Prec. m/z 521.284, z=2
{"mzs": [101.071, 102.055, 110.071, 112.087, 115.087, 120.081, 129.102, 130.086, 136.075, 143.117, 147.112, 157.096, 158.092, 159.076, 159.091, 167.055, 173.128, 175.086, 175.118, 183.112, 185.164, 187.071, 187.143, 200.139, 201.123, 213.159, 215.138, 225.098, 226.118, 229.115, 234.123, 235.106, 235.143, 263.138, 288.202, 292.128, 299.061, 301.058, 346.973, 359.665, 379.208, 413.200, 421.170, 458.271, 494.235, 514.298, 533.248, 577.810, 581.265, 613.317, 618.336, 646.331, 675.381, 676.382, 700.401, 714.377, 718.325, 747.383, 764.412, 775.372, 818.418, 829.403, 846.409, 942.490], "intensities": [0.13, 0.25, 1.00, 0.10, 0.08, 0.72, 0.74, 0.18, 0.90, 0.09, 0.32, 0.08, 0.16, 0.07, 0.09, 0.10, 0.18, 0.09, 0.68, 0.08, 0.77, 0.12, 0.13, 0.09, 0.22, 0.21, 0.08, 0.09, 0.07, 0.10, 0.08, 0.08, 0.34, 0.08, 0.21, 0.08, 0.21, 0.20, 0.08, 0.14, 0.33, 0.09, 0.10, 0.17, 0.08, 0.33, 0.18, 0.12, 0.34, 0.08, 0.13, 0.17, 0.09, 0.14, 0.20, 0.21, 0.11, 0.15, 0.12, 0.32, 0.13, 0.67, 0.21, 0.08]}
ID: VLDAEPELR [99%]
Modified residues: none | Calculated monoisotopic mass: 1040.5502 Da | Intensity explained: 26% | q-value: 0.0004 | Measured neutral mass: 1040.553 Da | Order not shown by the fragments: A4-E5, P6-E7
Ion assignments:
| m/z | ion |
|---|---|
| 185.164 | a2 |
| 175.118 | y1 |
| 829.403 | y7 |
| 514.298 | y4 |
| 102.055 | immonium E |
| 714.377 | y6 |
| 288.202 | y2 |
| 213.159 | b2 |
| 158.092 | y1-NH3 |
| 112.087 | immonium R-NH3 |
| 942.490 | y8 |

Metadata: The sample was obtained from Drosophila melanogaster. The peptides result from digestion with trypsin. Instrument and fragmentation method: Q Exactive, HCD.